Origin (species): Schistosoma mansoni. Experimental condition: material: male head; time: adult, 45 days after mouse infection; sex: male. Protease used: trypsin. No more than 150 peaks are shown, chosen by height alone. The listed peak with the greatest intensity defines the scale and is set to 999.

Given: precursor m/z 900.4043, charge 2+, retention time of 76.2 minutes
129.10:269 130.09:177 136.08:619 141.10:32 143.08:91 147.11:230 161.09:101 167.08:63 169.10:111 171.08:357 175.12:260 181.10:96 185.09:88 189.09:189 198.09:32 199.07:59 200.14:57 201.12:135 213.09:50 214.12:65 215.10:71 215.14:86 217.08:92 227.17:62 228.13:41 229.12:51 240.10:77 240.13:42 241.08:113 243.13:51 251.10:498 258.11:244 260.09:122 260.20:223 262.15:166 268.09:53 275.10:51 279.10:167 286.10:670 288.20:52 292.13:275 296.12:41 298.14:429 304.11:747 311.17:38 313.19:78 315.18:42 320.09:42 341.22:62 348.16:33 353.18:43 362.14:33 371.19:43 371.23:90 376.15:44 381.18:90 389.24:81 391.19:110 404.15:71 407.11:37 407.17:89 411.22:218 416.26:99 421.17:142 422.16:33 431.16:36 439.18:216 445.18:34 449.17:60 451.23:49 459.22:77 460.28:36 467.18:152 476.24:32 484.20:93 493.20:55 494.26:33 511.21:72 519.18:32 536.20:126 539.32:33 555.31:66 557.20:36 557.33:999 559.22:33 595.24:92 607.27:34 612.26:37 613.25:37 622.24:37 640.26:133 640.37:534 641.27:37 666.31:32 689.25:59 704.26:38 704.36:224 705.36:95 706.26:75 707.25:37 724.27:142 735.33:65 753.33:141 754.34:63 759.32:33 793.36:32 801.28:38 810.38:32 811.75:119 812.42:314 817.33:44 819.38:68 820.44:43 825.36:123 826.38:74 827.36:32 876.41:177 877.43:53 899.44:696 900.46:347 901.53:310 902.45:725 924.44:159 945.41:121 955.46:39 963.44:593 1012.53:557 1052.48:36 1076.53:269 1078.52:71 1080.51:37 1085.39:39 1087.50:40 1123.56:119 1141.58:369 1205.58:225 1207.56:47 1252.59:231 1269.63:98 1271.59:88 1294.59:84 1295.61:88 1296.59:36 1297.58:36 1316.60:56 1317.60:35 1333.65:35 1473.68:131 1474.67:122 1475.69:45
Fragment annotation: 129.10 = y1-H2O, 130.09 = y1-NH3, 136.08 = immonium Y, 147.11 = y1, 161.09 = a2, 171.08 = b2-H2O, 189.09 = b2, 260.09 = internal SGD, 260.20 = y2, 286.10 = b3-H2O, 298.14 = internal PAE, 304.11 = b3, 320.09 = internal GDM[+15.9949], 353.18 = internal QEI-H2O, 371.19 = internal QEI, 371.23 = y3-H2O, 389.24 = y3, 411.22 = internal PAEL, 421.17 = internal YQE, 431.16 = internal DM[+15.9949]PA, 439.18 = a4, 445.18 = internal M[+15.9949]PAE, 449.17 = b4-H2O, 460.28 = y4, 467.18 = b4, 536.20 = internal DYQE, 539.32 = y5-H2O, 557.33 = y5, 595.24 = b5, 640.37 = y6-CH4SO, 704.36 = y6, 706.26 = b6-H2O, 707.25 = b6-NH3, 724.27 = b6, 812.42 = y8-CH4SO, 876.41 = y8, 899.44 = y9-CH4SO, 963.44 = y9, 1012.53 = y10-CH4SO, 1076.53 = y10, 1141.58 = y11-CH4SO, 1205.58 = y11, 1269.63 = y12-CH4SO, 1316.60 = y12-NH3, 1317.60 = y12-NH3 isotope
Best hit: STDYQEISGDM[+15.9949]PAELK, 99%
Modified residues: oxidation on M11 | Calculated mass: 1798.7931 Da | Precursor error: +0.5 ppm | Explained intensity: 54% | Bond coverage: 13 of 15 | Observed mass: 1798.794 Da